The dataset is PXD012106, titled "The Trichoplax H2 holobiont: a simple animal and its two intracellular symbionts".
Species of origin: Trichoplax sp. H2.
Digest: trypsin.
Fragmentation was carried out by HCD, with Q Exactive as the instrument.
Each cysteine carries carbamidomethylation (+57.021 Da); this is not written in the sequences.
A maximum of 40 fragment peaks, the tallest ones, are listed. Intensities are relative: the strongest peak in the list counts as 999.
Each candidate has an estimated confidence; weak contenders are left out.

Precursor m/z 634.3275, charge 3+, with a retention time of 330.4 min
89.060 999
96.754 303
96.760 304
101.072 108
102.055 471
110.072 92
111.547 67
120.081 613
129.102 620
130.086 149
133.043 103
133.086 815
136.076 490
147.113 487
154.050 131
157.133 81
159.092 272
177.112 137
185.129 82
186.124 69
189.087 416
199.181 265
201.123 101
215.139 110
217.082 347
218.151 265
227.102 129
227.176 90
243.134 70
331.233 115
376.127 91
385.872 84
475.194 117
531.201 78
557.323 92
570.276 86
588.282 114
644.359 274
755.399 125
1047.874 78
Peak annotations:
| m/z | ion |
|---|---|
| 101.072 | imm Q |
| 102.055 | imm E |
| 129.102 | y1-H2O |
| 130.086 | y1-NH3 |
| 133.043 | imm C(cam) |
| 147.113 | y1 |
| 201.123 | y2-NH3 |
| 218.151 | y2 |
| 331.233 | y3 |
| 376.127 | b3 |
| 475.194 | b4 |
| 557.323 | y5 |
| 570.276 | b5-H2O |
| 588.282 | b5 |
| 644.359 | y6 |
| 755.399 | y7-NH3 |
Likeliest peptide: TCNVLVALEEQSPEIAK (0.99)
Chemical formula: C81H137N21O29S
Calculated monoisotopic mass: 1899.9612 Da
Matched intensity: 35%
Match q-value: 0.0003
Protein: S-adenosylmethionine synthase (TRIADDRAFT_64181, B3S5D6)
Observed mass: 1899.961 Da
Order not fixed by the main ion series: T1-N3, V6-Q11, P13-E14